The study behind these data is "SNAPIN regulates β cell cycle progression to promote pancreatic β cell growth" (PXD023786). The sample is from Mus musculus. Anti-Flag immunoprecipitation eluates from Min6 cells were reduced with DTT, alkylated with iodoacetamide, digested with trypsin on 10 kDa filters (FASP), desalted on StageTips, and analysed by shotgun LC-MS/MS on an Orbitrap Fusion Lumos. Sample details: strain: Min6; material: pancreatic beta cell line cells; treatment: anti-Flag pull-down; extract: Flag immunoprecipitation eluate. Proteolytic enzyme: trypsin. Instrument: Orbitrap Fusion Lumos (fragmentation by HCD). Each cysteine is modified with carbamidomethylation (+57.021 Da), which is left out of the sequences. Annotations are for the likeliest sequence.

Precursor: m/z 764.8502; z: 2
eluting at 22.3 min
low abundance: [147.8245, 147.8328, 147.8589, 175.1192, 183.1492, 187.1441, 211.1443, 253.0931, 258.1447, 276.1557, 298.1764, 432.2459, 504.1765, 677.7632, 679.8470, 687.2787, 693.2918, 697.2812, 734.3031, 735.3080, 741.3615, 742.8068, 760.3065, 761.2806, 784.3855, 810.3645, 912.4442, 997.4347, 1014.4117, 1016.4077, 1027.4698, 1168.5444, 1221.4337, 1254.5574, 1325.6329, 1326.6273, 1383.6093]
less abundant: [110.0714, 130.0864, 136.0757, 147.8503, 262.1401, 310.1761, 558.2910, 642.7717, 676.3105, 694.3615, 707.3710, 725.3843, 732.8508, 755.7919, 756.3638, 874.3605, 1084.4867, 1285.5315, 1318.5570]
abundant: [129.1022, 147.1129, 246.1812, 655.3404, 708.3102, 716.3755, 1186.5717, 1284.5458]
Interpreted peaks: 147.1129 y1+, 276.1557 y2+, 558.2910 y5+, 655.3404 y6+, 784.3855 y7+, 912.4442 y8+, 1027.4698 y9+, 1084.4867 y10+, 1318.5570 y12+, 708.3102 y13++, 211.1443 b2+, 298.1764 b3+, 874.3605 b8+, 129.1022 y1-H2O+, 130.0864 y1-NH3+, 258.1447 y2-H2O+, 1254.5574 y12-CH4SO+, 676.3105 y13-CH4SO++, 810.3645 b8-CH4SO+, 183.1492 a2+, 732.8508 prec-CH4SO++, 504.1765 internal-PSM(ox)GD
Rank 1: LPSM(ox)GDQEPPGQEK - confident
Elemental formula: C63H101N17O25S; Theoretical neutral mass: 1527.6875 Da; Error: -1.1 ppm; Intensity explained: 40%; Protein match: Cystine/glutamate transporter (Slc7a11, Q9WTR6); Position in protein: 24-37; Organism: Mus musculus; Precursor neutral mass: 1527.686 Da; Stretches of unproven order: P10-Q12